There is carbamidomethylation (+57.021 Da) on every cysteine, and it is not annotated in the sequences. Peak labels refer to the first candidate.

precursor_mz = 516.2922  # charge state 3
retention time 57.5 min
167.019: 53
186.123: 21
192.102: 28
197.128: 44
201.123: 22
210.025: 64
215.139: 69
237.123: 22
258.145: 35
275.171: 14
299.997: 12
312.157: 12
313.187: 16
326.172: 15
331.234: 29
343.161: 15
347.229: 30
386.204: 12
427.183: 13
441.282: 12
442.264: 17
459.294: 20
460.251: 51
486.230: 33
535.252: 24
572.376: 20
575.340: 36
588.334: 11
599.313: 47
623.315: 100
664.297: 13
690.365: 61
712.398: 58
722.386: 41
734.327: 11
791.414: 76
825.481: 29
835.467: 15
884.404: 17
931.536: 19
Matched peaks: y5+ = 623.315, b6+ = 712.398, y4+ = 460.251, b5+ = 599.313, y6+ = 722.386, y2-NH3+ = 258.145, b4+ = 486.230, b7+ = 825.481, y7+ = 835.467, internal NDL = 343.161, y2+ = 275.171, y5++ = 312.157, y3-NH3+ = 386.204
Putative peptide: KQNDLLLVYGQQK
Posterior probability: 99%
Other candidates: -
Modifications: none
Error: +2.1 ppm
Matched intensity: 37%
Backbone bonds with an ion: 7 of 12
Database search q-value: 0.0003
Organism: Salmo salar
Measured neutral mass: 1545.855 Da

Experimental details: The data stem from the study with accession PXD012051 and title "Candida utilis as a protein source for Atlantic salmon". The sample comes from Salmo salar. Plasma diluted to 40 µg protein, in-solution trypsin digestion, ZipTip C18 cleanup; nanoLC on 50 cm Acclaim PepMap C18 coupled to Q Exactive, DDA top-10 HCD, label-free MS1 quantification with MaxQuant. Recorded for this sample: material: blood plasma. Protease used: trypsin. Mass spectrometer: Q Exactive.